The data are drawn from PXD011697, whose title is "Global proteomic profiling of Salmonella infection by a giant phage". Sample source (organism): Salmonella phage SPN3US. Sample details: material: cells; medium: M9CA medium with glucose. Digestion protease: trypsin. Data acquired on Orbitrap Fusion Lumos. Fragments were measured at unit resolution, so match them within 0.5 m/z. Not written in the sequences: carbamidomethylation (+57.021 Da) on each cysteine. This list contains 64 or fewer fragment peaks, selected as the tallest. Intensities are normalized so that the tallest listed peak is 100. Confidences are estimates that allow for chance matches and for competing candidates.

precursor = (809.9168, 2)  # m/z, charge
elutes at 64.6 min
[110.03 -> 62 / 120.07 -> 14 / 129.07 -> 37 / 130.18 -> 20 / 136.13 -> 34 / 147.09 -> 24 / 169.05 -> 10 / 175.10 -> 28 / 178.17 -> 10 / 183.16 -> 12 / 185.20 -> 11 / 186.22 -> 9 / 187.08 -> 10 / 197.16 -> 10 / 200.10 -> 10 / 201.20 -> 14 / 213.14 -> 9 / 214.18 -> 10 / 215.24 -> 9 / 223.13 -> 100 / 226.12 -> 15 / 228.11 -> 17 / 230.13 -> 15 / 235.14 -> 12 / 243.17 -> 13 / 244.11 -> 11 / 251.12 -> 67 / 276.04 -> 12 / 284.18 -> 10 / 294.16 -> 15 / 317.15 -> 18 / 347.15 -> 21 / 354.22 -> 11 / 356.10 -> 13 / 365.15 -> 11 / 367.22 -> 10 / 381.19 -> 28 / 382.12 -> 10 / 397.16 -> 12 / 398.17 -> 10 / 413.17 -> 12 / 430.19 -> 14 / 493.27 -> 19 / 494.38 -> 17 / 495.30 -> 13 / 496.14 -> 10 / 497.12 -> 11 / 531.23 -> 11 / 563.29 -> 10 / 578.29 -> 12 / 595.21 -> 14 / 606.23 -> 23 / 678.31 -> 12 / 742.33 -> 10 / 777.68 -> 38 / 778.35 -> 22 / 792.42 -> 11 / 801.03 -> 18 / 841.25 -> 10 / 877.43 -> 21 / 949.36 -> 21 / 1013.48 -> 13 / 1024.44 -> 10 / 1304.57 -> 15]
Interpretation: HINQIGDVFTLSM[Oxidation]K
Posterior probability: 99%
Precursor error: +0.4 ppm; Matched intensity: 44%; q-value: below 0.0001; Order not shown by the fragments: H1-I2, G6-D7, T10-L11
Peak identities:
120.07 → imm F
129.07 → y(1)-H2O
147.09 → y(1)
223.13 → a(2)
251.12 → b(2)
276.04 → y(2)-H2O
294.16 → y(2)
347.15 → b(3)-H2O
365.15 → b(3)
381.19 → y(3)
382.12 → y(3) 13C
493.27 → b(4)
578.29 → a(5) or y(5)-NH3
595.21 → y(5)
606.23 → b(5)
742.33 → y(6)
778.35 → b(7)
801.03 → p-H2O(2+)
877.43 → b(8)
1013.48 → y(9)
1024.44 → b(9)